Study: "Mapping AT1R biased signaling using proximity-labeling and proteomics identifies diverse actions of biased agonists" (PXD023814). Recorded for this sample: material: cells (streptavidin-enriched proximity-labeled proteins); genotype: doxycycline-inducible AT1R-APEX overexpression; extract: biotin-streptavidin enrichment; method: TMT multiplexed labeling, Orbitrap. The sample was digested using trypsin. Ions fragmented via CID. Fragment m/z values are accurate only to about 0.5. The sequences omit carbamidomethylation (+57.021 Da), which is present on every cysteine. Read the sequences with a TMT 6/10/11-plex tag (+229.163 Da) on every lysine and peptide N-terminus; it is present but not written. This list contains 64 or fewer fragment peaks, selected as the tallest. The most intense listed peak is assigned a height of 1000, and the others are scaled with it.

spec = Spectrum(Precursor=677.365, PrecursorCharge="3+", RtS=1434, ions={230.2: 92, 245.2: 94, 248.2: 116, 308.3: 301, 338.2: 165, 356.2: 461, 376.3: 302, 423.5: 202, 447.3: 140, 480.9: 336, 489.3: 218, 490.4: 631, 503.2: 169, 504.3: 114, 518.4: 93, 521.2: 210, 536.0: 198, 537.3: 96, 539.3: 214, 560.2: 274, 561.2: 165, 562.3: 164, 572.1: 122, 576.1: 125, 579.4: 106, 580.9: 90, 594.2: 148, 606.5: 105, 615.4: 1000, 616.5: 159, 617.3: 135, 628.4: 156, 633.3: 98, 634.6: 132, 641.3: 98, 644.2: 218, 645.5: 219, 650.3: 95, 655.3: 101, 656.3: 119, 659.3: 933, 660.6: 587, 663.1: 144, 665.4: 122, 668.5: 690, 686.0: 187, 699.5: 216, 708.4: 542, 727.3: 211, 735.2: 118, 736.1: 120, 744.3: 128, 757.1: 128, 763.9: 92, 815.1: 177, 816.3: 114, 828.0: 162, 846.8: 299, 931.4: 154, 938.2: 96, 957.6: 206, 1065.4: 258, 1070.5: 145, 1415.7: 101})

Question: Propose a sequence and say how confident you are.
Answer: STGPSPSGGLSEEPAAK
Confidence: secure, 99%

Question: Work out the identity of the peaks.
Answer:
- y(1), 376.3
- y(2), 447.3
- y(3), 518.4
- y(4), 615.4
- y(4)++, 308.3
- y(5), 744.3
- y(7)++, 480.9
- y(8)++, 537.3
- y(10)++, 594.2
- b(5), 659.3
- b(9), 957.6
- b(10), 1070.5
- b(10)++, 536.0
- b(11)++, 579.4
- b(12)++, 644.2
- b(13), 1415.7
- b(13)++, 708.4
- b(14)++, 757.1
- b(16)++, 828.0
- y(5)-NH3, 727.3
- b(5)-H2O, 641.3
- b(13)-H2O++, 699.5
- y(4) M+1, 616.5

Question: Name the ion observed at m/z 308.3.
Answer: The identity of the m/z 308.3 peak is y(4)++: the last 4 residues (PAAK), charge 2+.

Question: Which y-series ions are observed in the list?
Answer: y1, y2, y3, y4, y5, y7, y8 and y10.